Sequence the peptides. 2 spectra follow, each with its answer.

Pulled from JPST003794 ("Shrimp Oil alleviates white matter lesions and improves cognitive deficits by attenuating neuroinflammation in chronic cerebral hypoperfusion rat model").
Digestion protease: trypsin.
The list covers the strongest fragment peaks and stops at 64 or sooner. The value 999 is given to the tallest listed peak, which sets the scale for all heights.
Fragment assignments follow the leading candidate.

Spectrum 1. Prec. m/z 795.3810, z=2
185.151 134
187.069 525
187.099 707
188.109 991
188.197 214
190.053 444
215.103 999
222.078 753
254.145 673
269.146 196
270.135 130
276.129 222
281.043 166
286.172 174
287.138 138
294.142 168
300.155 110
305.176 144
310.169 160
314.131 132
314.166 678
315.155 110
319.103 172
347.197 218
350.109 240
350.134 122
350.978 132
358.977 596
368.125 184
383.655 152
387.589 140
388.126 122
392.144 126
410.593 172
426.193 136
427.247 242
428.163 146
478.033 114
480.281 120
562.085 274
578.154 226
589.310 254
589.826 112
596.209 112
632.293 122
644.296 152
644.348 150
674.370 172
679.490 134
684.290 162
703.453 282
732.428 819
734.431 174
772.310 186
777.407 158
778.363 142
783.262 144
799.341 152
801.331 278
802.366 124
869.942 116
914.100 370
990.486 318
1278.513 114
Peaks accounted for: 187.10 a2, 215.10 b2, 286.17 a3, 314.17 b3, 347.20 y3, 427.25 b4, 589.31 y5, 777.41 y7
Proposed sequence: DVVIC[+71.0371]PDTSLEEAK [probable]
Observed mass: 1588.747 Da

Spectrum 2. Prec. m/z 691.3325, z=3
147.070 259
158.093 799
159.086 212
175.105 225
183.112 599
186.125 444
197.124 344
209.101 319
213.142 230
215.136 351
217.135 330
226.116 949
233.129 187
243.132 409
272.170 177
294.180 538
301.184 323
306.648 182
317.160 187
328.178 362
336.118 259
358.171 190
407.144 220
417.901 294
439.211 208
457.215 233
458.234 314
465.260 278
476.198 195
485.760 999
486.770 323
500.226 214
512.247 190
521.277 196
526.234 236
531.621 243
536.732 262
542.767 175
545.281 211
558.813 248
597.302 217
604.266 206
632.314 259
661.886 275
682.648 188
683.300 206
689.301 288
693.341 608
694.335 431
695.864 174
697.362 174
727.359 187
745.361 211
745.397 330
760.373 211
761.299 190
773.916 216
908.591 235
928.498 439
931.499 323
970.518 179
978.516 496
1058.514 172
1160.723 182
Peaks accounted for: 158.09 y1-NH3, 186.13 y3(2+), 272.17 y2, 485.76 y8(2+), 521.28 y9(2+), 545.28 y4, 632.31 y5, 745.40 y6, 970.52 y8
Proposed sequence: C[+71.0371]QENGLWEAPQISC[+71.0371]VPR [probable]
Observed mass: 2070.976 Da